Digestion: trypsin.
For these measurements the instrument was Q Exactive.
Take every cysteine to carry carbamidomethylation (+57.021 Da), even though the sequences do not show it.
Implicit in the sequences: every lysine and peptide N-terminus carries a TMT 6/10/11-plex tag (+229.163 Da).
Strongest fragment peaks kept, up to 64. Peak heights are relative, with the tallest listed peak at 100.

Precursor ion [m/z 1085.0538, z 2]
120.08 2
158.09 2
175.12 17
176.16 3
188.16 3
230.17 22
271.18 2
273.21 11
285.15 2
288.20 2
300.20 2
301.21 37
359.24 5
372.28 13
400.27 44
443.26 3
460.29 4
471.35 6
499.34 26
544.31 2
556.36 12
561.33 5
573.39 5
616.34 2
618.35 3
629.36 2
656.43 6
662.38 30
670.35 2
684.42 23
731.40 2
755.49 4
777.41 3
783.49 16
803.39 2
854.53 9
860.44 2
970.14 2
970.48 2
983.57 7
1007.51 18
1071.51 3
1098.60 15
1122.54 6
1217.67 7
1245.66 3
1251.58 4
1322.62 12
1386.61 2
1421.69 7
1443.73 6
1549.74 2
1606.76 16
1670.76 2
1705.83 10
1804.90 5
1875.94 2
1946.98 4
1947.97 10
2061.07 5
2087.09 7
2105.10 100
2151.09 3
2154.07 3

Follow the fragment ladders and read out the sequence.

Given a precursor m/z of 1085.0538 and a charge of 2+, the neutral mass equals 2168.093 Da.

y series, C-terminal residue first, counted from water plus a proton (19.018):
y1 175.12: +156.10 = R
y2 288.20: +113.08 = L/I
y3 359.24: +71.04 = A
y4 460.29: +101.05 = T
y5 561.33: +101.04 = T
y6 662.38: +101.05 = T
y7 777.41: +115.03 = D
y9 1071.51: +294.10 = possibly F + M(+15.99), or M + Y (order not shown)
y? 1386.61: +315.10 = an unassigned stretch
y? 1670.76: +284.15 = possibly Q + R (order not shown)
The gap from the last y ion to the whole peptide (MH+) is 498.34, which corresponds to possibly L/I + R, after taking off the terminal +229.16 (order not shown)

The b-ion series, read from the N-terminus, with a start of 1.007 (one proton):
b1 301.21: +300.20 = A with the terminal +229.16
b2 400.27: +99.06 = V
b3 499.34: +99.07 = V
b4 556.36: +57.02 = G
b5 684.42: +128.06 = Q
b6 783.49: +99.07 = V
b7 854.53: +71.04 = A
b8 983.57: +129.04 = E
b9 1098.60: +115.03 = D
b10 1245.66: +147.06 = F

From b 1245.66, y 777.41 and the neutral mass: 147.04 = M(+15.99)

The match is the peptide AVVGQVAEDFM[Oxidation]DTTTALR. Its calculated mass is 2168.099 Da. The ladders do not distinguish L from I.

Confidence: near certain
Interpreted peaks:
120.08,F immonium
158.09,y1-NH3
175.12,y1
230.17,whole tag
271.18,y2-NH3
273.21,a1
285.15,internal-VGQ
288.20,y2
301.21,b1
359.24,y3
372.28,a2
400.27,b2
443.26,y4-NH3
460.29,y4
471.35,a3
499.34,b3
544.31,y5-NH3
556.36,b4
561.33,y5
656.43,a5
662.38,y6
684.42,b5
755.49,a6
777.41,y7
783.49,b6
854.53,b7
860.44,y8-CH4SO
983.57,b8
1007.51,y9-CH4SO
1071.51,y9
1098.60,b9
1122.54,y10-CH4SO
1217.67,a10
1245.66,b10
1251.58,y11-CH4SO
1322.62,y12-CH4SO
1386.61,y12
1421.69,y13-CH4SO
1443.73,b12-CH4SO
1549.74,y14-CH4SO
1606.76,y15-CH4SO
1670.76,y15
1705.83,y16-CH4SO
1804.90,y17-CH4SO